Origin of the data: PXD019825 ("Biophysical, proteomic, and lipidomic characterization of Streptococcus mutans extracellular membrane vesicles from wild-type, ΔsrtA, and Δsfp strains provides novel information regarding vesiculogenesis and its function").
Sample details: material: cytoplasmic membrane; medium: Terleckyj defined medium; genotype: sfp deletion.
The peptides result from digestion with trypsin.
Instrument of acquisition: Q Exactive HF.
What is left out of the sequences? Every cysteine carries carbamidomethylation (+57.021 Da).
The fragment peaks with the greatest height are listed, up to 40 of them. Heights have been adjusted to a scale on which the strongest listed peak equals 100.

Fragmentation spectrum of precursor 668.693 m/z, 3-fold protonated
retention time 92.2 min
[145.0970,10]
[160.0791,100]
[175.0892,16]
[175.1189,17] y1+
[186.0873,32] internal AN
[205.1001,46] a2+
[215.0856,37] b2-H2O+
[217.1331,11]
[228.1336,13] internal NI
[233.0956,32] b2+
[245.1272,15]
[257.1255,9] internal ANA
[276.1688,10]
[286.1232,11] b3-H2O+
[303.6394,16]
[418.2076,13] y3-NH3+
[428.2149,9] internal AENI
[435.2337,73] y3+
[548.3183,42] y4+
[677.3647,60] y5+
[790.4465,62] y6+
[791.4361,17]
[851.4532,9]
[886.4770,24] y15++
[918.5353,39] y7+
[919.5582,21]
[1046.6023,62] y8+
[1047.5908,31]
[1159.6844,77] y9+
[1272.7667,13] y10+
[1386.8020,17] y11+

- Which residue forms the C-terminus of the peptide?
  Residue: arginine (R).

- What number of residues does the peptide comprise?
  17 residues in total.

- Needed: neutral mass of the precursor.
  In daltons, 2003.057, from (m/z − 1.00728) × 3.

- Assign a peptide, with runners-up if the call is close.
  MTANAENILQKLELPYR [0.99]